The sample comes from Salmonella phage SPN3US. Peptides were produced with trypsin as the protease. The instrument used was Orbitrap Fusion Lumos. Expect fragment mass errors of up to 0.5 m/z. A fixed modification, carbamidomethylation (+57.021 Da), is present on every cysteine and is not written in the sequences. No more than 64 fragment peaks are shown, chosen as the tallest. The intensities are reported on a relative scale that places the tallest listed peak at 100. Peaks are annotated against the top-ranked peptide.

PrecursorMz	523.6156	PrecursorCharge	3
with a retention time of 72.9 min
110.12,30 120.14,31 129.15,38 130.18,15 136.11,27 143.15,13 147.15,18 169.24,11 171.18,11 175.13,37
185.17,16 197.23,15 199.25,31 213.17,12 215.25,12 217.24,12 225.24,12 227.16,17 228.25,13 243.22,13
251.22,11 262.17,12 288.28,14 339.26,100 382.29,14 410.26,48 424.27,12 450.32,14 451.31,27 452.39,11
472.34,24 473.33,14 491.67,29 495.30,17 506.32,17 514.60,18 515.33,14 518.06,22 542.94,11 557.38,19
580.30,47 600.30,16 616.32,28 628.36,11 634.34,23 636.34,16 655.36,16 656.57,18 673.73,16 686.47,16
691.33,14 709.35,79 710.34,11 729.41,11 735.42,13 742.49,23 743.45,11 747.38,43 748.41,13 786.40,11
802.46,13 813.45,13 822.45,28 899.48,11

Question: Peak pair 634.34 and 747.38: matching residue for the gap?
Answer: Gap: 113.04 | Match: leucine or isoleucine (L/I) | Residue mass: 113.08

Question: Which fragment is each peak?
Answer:
175.13  y1
288.28  y2
451.31  y3
580.30  y4
709.35  y5
822.45  y6
450.32  b4
634.34  b6
747.38  b7
495.30  b9^2
691.33  y5-18
616.32  b6-18
729.41  b7-18
120.14  Imm-F
136.11  Imm-Y
710.34  y5+i
748.41  b7+i

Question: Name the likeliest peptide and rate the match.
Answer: KFSSPSLLEEYLR [99%]

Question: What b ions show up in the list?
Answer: b4, b6, b7 and b9.

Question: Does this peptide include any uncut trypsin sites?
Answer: 1 found, after K1.

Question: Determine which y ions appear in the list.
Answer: y1, y2, y3, y4, y5 and y6.

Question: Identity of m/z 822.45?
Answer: The ion at m/z 822.45 is y6, corresponding to the last 6 residues (LEEYLR), charge 1+.